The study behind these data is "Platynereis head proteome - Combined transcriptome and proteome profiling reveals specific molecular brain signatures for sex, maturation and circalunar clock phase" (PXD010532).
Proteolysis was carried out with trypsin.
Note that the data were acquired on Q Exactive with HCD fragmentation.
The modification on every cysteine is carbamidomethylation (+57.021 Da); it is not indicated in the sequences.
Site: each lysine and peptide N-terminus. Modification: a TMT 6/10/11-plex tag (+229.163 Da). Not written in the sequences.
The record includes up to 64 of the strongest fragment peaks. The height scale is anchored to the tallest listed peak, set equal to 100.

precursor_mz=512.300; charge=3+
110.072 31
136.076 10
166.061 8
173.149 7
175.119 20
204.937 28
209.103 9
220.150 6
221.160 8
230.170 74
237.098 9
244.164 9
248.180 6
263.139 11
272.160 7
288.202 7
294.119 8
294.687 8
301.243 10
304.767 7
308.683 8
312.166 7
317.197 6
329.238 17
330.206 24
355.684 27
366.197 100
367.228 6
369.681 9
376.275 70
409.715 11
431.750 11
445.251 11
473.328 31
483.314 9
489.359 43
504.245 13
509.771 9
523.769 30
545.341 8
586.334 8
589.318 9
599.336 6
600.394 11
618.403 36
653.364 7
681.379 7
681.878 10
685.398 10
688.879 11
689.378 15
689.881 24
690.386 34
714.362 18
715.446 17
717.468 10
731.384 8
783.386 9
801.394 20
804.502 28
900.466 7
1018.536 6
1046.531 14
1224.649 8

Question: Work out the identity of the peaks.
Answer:
- y1, 376.28
- y2, 489.36
- y3, 618.40
- y4, 717.47
- y5, 804.50
- b4, 731.38
- b4^2, 366.20
- b5^2, 409.72
- b7, 1046.53
- b7^2, 523.77
- y3-H2O, 600.39
- b2-H2O^2, 220.15
- b4-NH3, 714.36
- b5-NH3, 801.39
- b6-NH3, 900.47
- a7, 1018.54
- cleaved tag, 230.17

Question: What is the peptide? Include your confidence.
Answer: RANCSVEIK
Assignment confidence: 98%

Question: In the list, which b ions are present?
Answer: b4, b5 and b7.

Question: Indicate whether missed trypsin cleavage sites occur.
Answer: Yes: after R1 (1 in all).